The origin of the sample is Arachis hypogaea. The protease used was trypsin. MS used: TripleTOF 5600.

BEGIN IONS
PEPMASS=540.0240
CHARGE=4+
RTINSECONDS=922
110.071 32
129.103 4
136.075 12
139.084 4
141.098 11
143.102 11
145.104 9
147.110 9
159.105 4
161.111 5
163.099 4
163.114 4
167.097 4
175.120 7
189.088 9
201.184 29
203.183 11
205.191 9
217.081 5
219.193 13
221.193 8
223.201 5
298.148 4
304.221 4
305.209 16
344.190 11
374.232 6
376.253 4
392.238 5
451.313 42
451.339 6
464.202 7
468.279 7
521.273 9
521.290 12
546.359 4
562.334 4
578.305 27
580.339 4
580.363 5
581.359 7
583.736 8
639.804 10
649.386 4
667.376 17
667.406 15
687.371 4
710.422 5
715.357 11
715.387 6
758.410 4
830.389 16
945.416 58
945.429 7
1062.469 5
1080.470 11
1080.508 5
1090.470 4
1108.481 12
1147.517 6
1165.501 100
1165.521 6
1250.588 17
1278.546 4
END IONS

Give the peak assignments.
110.07	imm H
136.08	imm Y
189.09	SE-CO internal
217.08	SE internal
305.21	tag ion
392.24	b(1)
451.31	y(1)
464.20	b(6)-H2O²⁺
521.29	b(2)
578.31	b(3)
580.36	y(2)
639.80	b(9)²⁺
649.39	y(3)-H2O
667.41	y(3)
687.37	a(4)
715.36	b(4)
830.39	b(5)
945.42	b(6)
1090.47	b(7)-H2O
1108.48	b(7)
1147.52	b(8)-H2O
1165.50	b(8)

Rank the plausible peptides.
1) [iTRAQ8plex]-SEGHDDYGLLVSEK[iTRAQ8plex] 99%

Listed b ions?
b1, b2, b3, b4, b5, b6, b7, b8 and b9.

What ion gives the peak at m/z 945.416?
m/z 945.416: b(6), the first 6 residues (SEGHDD), charge 1+.

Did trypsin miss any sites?
No missed cleavages.